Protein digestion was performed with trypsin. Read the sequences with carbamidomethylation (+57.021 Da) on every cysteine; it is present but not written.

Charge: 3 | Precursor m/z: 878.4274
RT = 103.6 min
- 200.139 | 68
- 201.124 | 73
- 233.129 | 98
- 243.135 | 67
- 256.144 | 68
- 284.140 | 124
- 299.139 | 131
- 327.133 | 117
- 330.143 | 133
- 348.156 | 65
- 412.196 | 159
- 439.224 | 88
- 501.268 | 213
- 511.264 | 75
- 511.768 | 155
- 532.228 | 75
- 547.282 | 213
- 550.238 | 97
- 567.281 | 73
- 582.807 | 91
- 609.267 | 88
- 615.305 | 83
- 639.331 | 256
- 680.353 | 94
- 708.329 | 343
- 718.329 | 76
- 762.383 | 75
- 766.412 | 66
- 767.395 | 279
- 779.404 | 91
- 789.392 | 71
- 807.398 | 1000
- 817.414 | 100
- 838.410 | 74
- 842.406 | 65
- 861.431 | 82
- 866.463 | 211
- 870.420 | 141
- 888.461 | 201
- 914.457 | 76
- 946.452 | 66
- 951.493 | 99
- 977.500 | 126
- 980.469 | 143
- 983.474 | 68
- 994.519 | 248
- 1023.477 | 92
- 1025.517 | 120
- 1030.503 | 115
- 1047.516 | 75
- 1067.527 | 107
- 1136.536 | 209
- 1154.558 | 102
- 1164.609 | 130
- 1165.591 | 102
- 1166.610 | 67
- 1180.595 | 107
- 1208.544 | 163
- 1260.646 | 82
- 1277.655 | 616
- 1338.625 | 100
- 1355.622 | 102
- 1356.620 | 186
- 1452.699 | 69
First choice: VVHGEDAVPYSW[+15.9949]PWQVSLQYEK
Chance of being right: 90%
Alternatives: none found
Chemical formula: C123H173N29O36 | Explained intensity: 58% | Backbone bonds with an ion: 12 of 21 | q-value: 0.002 | Protein's organism: Homo sapiens | Observed mass: 2632.260 Da | Order taken from the database: V1-A7, P9-Y10, Y20-K22
Marked peaks:
int(SL): 201.124
y(4)++: 284.140
int(PYS-H2O): 330.143
int(PYS): 348.156
int(PWQ): 412.196
y(3): 439.224
int(PWQV): 511.264
y(4): 567.281
y(10)++: 639.331
y(5): 680.353
b(7): 708.329
b(13)-H2O++: 718.329
y(6): 767.395
a(8): 779.404
b(8)-H2O: 789.392
b(8): 807.398
y(7): 866.463
y(8)-NH3: 977.500
y(8): 994.519
y(17)-H2O++: 1047.516
b(10): 1067.527
b(11)-H2O: 1136.536
b(11): 1154.558
y(9): 1180.595
y(10)-NH3: 1260.646
y(10): 1277.655
b(12)-H2O: 1338.625
b(12): 1356.620